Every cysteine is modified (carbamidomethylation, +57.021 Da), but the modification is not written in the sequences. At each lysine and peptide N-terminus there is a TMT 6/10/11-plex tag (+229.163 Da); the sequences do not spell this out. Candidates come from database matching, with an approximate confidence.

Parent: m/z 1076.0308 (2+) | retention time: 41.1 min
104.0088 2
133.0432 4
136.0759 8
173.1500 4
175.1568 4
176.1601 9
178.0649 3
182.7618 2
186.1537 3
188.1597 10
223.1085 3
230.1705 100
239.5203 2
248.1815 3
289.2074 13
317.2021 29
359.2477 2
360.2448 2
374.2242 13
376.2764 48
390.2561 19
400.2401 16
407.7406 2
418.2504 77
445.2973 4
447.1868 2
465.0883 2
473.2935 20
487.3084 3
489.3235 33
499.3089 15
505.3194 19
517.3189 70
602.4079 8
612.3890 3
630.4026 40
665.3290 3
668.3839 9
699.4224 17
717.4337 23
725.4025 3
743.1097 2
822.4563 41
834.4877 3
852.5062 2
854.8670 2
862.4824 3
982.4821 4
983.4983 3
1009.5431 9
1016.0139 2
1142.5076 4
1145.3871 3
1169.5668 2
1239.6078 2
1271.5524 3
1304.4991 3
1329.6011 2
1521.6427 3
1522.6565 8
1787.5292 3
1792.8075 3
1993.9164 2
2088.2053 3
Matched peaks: 133.0432 [Imm-C(cam)] | 136.0759 [Imm-Y] | 230.1705 [tag ion] | 289.2074 [a1] | 317.2021 [b1] | 359.2477 [y1-NH3] | 376.2764 [y1] | 390.2561 [a2] | 400.2401 [b2-H2O] | 418.2504 [b2] | 447.1868 [int PGYE] | 487.3084 [y2-H2O] | 489.3235 [a3] | 499.3089 [b3-H2O] | 505.3194 [y2] | 517.3189 [b3] | 602.4079 [a4] | 612.3890 [b4-H2O] | 630.4026 [b4] | 668.3839 [y3] | 699.4224 [b5-H2O] | 717.4337 [b5] | 725.4025 [y4] | 822.4563 [y5] | 862.4824 [b6-H2O] | 982.4821 [y6] | 1009.5431 [b7] | 1142.5076 [y7] | 1169.5668 [b8] | 1271.5524 [y8] | 1329.6011 [b9] | 1521.6427 [y10]
Interpretation: STVISYECCPGYEK (prob. 0.99)
Elemental formula: C88[13C]8H149N19[15N]2O30S2
Monoisotopic mass: 2150.0430 Da
Mass error: +1.9 ppm
Matched intensity: 83%
Species: Mus musculus
Residues whose order the peaks leave open: none

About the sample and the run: In terms of species, the sample is from Mus musculus. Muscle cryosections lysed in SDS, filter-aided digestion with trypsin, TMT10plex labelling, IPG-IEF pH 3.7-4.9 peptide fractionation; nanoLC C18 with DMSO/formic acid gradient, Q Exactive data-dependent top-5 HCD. Sample details: strain: C57BL/6 background; material: tibialis anterior muscle; health: mixed: healthy and Duchenne muscular dystrophy models; time: 16 weeks of age; multiplexed genotypes: wild type, mdx, mdx52 (3 mice each); fraction: IEF fraction 59. Digestion protease: trypsin. MS/MS on Q Exactive, fragmentation by HCD.